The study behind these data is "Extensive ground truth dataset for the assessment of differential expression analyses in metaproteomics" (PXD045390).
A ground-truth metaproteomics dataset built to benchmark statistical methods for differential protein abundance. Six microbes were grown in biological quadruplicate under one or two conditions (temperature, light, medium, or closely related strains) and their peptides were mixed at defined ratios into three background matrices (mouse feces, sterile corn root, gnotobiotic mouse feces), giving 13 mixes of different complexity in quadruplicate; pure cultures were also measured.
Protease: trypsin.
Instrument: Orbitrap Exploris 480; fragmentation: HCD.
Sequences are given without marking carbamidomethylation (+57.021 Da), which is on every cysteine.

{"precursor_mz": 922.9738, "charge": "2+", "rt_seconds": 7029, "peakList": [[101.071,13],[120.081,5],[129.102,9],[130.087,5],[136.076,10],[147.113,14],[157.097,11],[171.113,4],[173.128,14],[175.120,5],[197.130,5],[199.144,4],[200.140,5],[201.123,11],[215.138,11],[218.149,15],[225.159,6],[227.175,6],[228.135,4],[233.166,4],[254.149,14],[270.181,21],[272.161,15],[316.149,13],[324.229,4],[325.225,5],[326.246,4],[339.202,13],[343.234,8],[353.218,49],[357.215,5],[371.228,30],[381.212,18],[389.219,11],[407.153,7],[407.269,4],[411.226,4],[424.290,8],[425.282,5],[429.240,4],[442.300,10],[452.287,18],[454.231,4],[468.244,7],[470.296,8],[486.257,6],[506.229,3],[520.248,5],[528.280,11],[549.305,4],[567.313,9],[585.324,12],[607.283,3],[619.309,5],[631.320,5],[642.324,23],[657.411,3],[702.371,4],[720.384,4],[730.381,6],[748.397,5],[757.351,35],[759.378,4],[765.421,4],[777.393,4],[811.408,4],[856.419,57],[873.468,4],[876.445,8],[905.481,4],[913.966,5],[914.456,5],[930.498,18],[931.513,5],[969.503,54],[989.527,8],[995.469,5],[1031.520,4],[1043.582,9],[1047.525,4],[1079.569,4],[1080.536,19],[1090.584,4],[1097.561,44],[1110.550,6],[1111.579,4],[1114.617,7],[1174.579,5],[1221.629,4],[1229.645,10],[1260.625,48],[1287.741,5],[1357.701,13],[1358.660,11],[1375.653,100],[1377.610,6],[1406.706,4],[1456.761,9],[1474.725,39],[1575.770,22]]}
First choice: VGLTVDYQIVDNFYAK - 99%
Elemental formula: C86H129N19O26; Calculated mass: 1843.9356 Da; Precursor mass error: -1.4 ppm; Backbone bonds with an ion: 14 of 15; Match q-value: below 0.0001; Observed mass: 1843.933 Da; Residues whose order the peaks leave open: V1-G2
Matched peaks:
imm. Q	101.071
imm. F	120.081
a2	129.102
y1-NH3	130.087
imm. Y	136.076
y1	147.113
b2	157.097
GL internal	171.113
LT-H2O internal	197.130
y2-H2O	200.140
y2-NH3	201.123
LT internal	215.138
y2	218.149
GLT-H2O internal	254.149
b3	270.181
GLT internal	272.161
TVD internal	316.149
a4	343.234
b4-H2O	353.218
b4	371.228
y3	381.212
DYQ internal	407.153
a5	442.300
b5-H2O	452.287
b5	470.296
y4	528.280
b6-H2O	567.313
b6	585.324
y5	642.324
b7-H2O	730.381
y6	757.351
y7	856.419
b8	876.445
prec-H2O²⁺	913.966
prec-NH3²⁺	914.456
y8	969.503
b9	989.527
y9-NH3	1080.536
y9	1097.561
y10	1260.625
y11	1375.653
y12	1474.725
y13	1575.770